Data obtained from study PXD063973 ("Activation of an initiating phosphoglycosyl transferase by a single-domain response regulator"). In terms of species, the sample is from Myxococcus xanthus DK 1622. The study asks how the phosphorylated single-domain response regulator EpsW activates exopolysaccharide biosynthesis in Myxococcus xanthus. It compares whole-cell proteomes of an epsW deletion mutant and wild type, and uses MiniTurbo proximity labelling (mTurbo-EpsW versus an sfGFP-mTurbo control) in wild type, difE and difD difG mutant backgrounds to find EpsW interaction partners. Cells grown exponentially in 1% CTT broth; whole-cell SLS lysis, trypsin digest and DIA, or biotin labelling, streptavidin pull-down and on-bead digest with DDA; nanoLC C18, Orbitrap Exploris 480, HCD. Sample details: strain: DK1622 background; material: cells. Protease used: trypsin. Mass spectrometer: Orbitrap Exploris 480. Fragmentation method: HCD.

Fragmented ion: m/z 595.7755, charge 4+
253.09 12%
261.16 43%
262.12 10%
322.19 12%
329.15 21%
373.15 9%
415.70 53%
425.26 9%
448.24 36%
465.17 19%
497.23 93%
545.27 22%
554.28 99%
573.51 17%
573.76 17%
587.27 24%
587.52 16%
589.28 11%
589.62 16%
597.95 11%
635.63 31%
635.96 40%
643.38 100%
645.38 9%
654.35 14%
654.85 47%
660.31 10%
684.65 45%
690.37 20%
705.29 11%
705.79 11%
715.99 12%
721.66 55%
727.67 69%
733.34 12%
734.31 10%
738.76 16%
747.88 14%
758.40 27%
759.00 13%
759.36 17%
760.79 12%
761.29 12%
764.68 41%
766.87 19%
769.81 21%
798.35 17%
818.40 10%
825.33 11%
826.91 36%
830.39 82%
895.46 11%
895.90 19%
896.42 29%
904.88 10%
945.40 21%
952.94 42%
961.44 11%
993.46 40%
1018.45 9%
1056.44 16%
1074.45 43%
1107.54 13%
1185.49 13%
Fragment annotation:
* 253.09 = internal DH
* 261.16 = y2
* 262.12 = internal FN
* 322.19 = y6²⁺
* 329.15 = b3
* 448.24 = y8²⁺
* 465.17 = internal DPDH
* 497.23 = y9-NH3²⁺
* 545.27 = y10-H2O²⁺
* 554.28 = y10²⁺
* 635.63 = y17³⁺
* 635.96 = y17³⁺ 13C
* 643.38 = y6
* 660.31 = y12²⁺
* 684.65 = y18³⁺
* 727.67 = y19³⁺
* 734.31 = b13-H2O²⁺
* 758.40 = y7
* 766.87 = y14²⁺
* 895.46 = y8
* 952.94 = y17²⁺
* 993.46 = y9-NH3
* 1107.54 = y10
Top candidate: AQEFNEEGRPDPDHDPTAINK
Match confidence: 0.99
Molecular formula: C100H150N30O38; Intensity explained: 49%; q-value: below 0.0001; Neutral mass: 2379.073 Da; Order not shown by the fragments: A1-Q2, N5-E7, G8-R9, P10-D11, P12-D13, P16-I19, N20-K21